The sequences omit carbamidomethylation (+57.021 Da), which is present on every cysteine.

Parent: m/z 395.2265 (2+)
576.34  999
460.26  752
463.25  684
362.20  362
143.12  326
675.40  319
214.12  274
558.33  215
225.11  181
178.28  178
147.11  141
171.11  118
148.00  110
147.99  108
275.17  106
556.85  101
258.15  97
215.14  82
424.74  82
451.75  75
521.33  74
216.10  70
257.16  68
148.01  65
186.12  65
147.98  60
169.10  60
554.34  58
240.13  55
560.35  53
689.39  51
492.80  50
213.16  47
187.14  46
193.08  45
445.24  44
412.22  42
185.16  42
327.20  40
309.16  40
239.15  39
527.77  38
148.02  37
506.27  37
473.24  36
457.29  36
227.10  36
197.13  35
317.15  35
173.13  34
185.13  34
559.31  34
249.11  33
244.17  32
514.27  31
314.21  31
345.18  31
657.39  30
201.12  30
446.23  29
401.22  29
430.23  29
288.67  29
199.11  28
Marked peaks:
y1 +K	147.11
y3 +NT	362.20
y4 +T	463.25
y5 +L	576.34
y5(2+)	288.67
y6 +V	675.40
b2 +NV	214.12
b3 +L	327.20
y3-17	345.18
y4-18	445.24
y4-17	446.23
y5-18	558.33
y5-17	559.31
y6-18	657.39
a2	186.12
internal VL-28	185.16
internal LT-28	187.14
internal LT-18	197.13
internal VL	213.16
internal LT	215.14
internal TN	216.10
internal VLT	314.21
internal TNT	317.15
internal LTNT	430.23
Putative IDs:
- NVLTNTK | 99%
Mods: none; Monoisotopic mass: 788.4392 Da; Matched intensity: 52%; Bonds covered: 5 of 6; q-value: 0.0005; Organism: Mus musculus; Measured neutral mass: 788.438 Da

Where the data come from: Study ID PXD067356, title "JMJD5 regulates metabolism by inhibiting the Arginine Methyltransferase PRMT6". Species listed for the study: Homo sapiens and Mus musculus. Conditions of this sample: genotype: JMJD5 wild type. Peptides were generated by digestion with trypsin. For these measurements the instrument was Orbitrap Fusion Lumos and fragmentation was done by HCD.